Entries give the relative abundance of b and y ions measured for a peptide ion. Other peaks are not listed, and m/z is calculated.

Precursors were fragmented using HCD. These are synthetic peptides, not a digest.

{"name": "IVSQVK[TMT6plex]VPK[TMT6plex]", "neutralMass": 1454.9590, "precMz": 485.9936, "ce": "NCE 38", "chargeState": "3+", "mz": [213.160,237.168,300.192,376.276,428.250,465.331,473.328,514.865,572.397,578.895,622.411,671.945], "intensity": [20.0,3.0,2.0,18.0,1.0,25.0,100.0,18.0,9.0,7.0,84.0,12.0], "ion": ["b2","y2²⁺","b3","y1","b4","y4²⁺","y2","y5²⁺","y3","y6²⁺","y7²⁺","y8²⁺"]}

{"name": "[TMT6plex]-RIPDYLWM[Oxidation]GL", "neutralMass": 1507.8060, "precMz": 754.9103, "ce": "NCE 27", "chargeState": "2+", "mz": [132.102,189.123,336.159,386.271,437.753,494.295,499.355,522.238,587.335,635.322,660.852,689.363,711.435,798.385,874.498,987.582,1010.465,1173.662], "intensity": [2.0,5.0,36.0,12.0,5.0,16.0,14.0,19.0,48.0,3.0,100.0,28.0,58.0,17.0,7.0,20.0,5.0,16.0], "ion": ["y1","y2","y3","b1","b5²⁺","b6²⁺","b2","y4","b7²⁺","y5","b8²⁺","b9²⁺","b4","y6","b5","b6","y8","b7"]}

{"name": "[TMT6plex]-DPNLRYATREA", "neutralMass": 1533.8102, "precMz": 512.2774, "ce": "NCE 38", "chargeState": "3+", "mz": [345.197,375.199,413.243,433.728,442.250,476.246,490.270,494.774,530.293,547.283,556.293,580.817,595.817,669.377,710.347], "intensity": [100.0,2.0,10.0,1.0,8.0,8.0,3.0,3.0,6.0,14.0,25.0,6.0,89.0,5.0,18.0], "ion": ["b1","y3","b5²⁺","y7²⁺","b2","y4","y8²⁺","b6²⁺","b7²⁺","y5","b3","b8²⁺","y10²⁺","b4","y6"]}

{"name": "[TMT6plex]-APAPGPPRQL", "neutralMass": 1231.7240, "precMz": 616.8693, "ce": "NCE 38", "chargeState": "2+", "mz": [260.160,301.207,305.687,382.724,398.260,418.243,466.769,469.297,487.293,513.314,551.322,566.350,610.367,623.371,667.389,720.424,764.441,835.478,932.531], "intensity": [2.0,100.0,3.0,13.0,6.0,1.0,1.0,32.0,17.0,2.0,4.0,1.0,6.0,30.0,3.0,1.0,15.0,3.0,44.0], "ion": ["y2","b1","y5²⁺","y7²⁺","b2","y8²⁺","y9²⁺","b3","b8²⁺","y4","b9²⁺","b4","y5","b5","y6","b6","y7","y8","y9"]}

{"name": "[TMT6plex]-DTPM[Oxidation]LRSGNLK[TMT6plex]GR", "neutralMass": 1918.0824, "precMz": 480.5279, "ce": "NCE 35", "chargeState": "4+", "mz": [175.119,345.197,410.593,437.277,446.245,525.638,563.324,582.331,609.311], "intensity": [40.0,80.0,40.0,40.0,100.0,60.0,40.0,40.0,20.0], "ion": ["y1","b1","y9³⁺","y6²⁺","b2","y12³⁺","b11³⁺","b12³⁺","b9²⁺"]}